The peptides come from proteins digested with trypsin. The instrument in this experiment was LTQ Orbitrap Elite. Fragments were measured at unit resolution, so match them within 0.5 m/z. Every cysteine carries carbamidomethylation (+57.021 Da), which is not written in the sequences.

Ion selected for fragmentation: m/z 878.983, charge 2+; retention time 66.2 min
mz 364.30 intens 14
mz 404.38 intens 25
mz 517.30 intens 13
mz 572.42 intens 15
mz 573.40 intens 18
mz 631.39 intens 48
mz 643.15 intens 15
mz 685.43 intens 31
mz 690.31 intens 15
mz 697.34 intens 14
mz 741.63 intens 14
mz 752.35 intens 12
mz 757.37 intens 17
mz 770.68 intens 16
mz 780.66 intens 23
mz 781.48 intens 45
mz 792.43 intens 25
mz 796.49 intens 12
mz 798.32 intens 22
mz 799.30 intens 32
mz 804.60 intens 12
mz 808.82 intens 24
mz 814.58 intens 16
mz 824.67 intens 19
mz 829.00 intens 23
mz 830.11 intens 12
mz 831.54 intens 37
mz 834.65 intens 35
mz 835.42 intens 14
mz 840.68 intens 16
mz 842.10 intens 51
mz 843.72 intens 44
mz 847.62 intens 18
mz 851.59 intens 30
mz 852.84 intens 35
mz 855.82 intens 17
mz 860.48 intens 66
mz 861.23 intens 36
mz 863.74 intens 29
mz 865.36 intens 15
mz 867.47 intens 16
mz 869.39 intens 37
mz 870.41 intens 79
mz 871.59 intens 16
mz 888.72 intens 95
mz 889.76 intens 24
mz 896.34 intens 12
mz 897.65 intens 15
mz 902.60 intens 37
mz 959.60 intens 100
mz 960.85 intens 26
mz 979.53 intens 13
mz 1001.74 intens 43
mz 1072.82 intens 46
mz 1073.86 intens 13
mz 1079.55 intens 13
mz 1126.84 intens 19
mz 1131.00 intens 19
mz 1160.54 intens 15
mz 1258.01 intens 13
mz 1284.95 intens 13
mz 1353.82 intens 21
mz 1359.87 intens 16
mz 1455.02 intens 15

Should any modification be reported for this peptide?
None to report.

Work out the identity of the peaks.
404.38	y4
517.30	y5 +L
631.39	y6 +N
831.54	y8 +SI
888.72	y9 +G
959.60	y10 +A
1072.82	y11 +I
572.42	y12²⁺ +A
1258.01	y13 +N
685.43	b7
798.32	b8 +I
869.39	b9 +A
1353.82	b14
1455.02	b15 +T
814.58	y8-NH3
780.66	b8-H2O
781.48	b8-NH3
851.59	b9-H2O
870.41	precursor-H2O²⁺
889.76	y9 isotope
1073.86	y11 isotope

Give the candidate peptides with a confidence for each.
VAIDTNAIAGSINLTGAR (prob. 0.99)

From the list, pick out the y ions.
y4, y5, y6, y8, y9, y10, y11, y12 and y13.

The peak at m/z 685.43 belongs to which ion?
Ion: b7. m/z: 685.43. Corresponds to the first 7 residues (VAIDTNA), charge 1+.

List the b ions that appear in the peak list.
b7, b8, b9, b14 and b15.